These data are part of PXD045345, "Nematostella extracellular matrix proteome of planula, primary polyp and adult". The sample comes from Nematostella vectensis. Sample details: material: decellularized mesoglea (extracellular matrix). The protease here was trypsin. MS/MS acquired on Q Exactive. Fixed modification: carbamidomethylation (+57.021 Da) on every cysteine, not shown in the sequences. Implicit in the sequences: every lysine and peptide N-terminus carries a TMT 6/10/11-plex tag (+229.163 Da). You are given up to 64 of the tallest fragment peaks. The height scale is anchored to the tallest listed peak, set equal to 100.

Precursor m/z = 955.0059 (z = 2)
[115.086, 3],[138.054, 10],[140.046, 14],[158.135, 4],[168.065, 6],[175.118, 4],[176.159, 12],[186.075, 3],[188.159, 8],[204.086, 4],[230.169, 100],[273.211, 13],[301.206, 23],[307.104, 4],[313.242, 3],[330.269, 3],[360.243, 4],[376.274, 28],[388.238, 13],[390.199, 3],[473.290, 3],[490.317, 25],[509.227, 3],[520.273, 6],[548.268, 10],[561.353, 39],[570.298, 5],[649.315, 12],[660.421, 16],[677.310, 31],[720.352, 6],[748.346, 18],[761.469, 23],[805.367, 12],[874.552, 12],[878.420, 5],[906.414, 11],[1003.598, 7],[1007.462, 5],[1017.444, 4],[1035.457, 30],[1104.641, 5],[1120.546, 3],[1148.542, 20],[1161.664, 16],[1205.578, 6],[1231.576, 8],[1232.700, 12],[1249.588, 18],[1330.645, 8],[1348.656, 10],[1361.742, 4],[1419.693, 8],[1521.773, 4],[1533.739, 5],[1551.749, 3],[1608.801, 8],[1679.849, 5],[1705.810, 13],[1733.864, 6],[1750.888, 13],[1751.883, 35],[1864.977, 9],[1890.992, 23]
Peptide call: ASCEAGTEITVANK, probability 0.99
PTMs: only the fixed ones | Chemical formula: C74[13C]8H139N19[15N]2O28S | Calculated mass: 1908.0028 Da | Precursor error: -2.9 ppm | Matched intensity: 74% | Cleavages seen: 13 of 13 | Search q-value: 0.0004 | Organism: Nematostella vectensis | Measured neutral mass: 1907.997 Da | Residues whose order the peaks leave open: none
Ion assignments: 230.17 (tag ion), 273.21 (a1), 301.21 (b1), 360.24 (a2), 376.27 (y1), 388.24 (b2), 473.29 (y2-NH3), 490.32 (y2), 520.27 (a3), 548.27 (b3), 561.35 (y3), 649.32 (a4), 660.42 (y4), 677.31 (b4), 720.35 (a5), 748.35 (b5), 761.47 (y5), 805.37 (b6), 874.55 (y6), 878.42 (a7), 906.41 (b7), 1003.60 (y7), 1007.46 (a8), 1017.44 (b8-H2O), 1035.46 (b8), 1104.64 (y8), 1120.55 (a9), 1148.54 (b9), 1161.66 (y9), 1231.58 (b10-H2O), 1232.70 (y10), 1249.59 (b10), 1330.65 (b11-H2O), 1348.66 (b11), 1361.74 (y11), 1419.69 (b12), 1521.77 (y12), 1533.74 (b13), 1608.80 (y13)